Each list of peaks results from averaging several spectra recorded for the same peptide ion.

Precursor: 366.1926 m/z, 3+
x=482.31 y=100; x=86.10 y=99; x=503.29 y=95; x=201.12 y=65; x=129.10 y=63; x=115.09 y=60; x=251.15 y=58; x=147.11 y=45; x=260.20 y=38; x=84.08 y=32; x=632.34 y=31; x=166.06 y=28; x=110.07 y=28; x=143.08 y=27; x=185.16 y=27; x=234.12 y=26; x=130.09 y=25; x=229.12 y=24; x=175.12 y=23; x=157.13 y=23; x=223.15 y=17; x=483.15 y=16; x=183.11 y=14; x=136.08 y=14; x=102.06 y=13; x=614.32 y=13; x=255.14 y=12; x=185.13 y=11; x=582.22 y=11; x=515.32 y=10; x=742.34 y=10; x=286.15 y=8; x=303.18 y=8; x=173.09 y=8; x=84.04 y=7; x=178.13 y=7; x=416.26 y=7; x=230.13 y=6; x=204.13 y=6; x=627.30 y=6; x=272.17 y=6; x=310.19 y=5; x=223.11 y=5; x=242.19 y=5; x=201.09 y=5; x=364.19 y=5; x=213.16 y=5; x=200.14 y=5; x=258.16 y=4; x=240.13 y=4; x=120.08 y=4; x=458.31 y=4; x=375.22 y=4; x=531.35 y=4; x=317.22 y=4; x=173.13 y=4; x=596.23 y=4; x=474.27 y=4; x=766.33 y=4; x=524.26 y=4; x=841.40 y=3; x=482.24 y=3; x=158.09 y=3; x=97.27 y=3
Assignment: AALVDHDN[Deamidated]IK
Estimated confidence: 99%
Lower-ranked matches: none found
Modifications: deamidation on N8
Molecular formula: C47H77N13O17
Calculated monoisotopic mass: 1095.5560 Da
Explained intensity: 38%
Protein match: Osmotically-inducible protein Y (osmY, P0AFH8)
Taxon: Escherichia coli
Order not shown by the fragments: H6-D7
Annotated peaks: 147.11 [y1] | 260.20 [y2] | 375.22 [y3] | 627.30 [y5] | 742.34 [y6] | 841.40 [y7] | 143.08 [b2] | 129.10 [y1-H2O] | 130.09 [y1-NH3] | 242.19 [y2-H2O] | 115.09 [a2] | 483.15 [DHDN[Deamidated] internal] | 84.08 [imm(K-NH3)] | 86.10 [imm(L/I)] | 110.07 [imm(H)]

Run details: Taxonomy: Escherichia coli. Fragmentation was carried out by HCD.